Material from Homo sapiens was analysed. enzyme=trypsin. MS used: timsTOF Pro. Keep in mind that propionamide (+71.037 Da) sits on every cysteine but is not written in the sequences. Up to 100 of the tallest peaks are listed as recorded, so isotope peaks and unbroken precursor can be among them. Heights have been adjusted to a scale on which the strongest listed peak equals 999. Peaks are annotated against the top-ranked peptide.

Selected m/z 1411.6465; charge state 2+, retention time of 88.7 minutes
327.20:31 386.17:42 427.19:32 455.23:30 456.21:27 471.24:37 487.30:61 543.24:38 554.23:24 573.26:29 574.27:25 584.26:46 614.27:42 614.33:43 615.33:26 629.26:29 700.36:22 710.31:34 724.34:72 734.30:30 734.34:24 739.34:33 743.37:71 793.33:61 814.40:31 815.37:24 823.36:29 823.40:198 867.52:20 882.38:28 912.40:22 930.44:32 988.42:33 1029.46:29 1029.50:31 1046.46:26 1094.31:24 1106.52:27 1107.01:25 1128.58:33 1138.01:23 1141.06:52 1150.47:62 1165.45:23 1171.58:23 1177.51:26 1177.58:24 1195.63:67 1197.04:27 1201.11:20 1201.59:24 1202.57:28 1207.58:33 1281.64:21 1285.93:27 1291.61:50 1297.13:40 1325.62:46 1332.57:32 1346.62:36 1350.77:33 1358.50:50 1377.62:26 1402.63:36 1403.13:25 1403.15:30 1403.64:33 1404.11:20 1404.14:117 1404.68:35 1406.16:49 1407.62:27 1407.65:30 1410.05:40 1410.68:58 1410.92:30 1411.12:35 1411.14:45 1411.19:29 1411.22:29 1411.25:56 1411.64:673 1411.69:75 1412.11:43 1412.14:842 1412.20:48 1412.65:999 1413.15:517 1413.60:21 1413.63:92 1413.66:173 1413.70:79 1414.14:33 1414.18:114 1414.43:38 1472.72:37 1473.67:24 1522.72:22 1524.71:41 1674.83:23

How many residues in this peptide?
It has 24 residues.

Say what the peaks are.
m/z 710.31: y5
m/z 823.40: y6
m/z 1472.72: y12
m/z 543.24: b5
m/z 614.27: b6
m/z 1150.47: b10
m/z 1407.62: b13
m/z 724.34: b7-H2O
m/z 1332.57: b12-H2O
m/z 1402.63: parent-H2O 2+
m/z 1411.64: parent 2+
m/z 1403.13: parent-H2O 2+ 13C
m/z 1403.64: parent-H2O 2+ 13C2
m/z 1412.14: parent 2+ 13C
m/z 1412.65: parent 2+ 13C2
m/z 1413.15: parent 2+ 13C3

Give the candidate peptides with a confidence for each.
- DQAVEAQACYSLGNTYTLLQDYER, 99%

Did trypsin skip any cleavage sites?
Missed cleavages: none.

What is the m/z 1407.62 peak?
It is b13 at m/z 1407.62: the first 13 residues (DQAVEAQACYSLG), charge 1+.

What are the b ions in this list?
b5, b6, b10 and b13.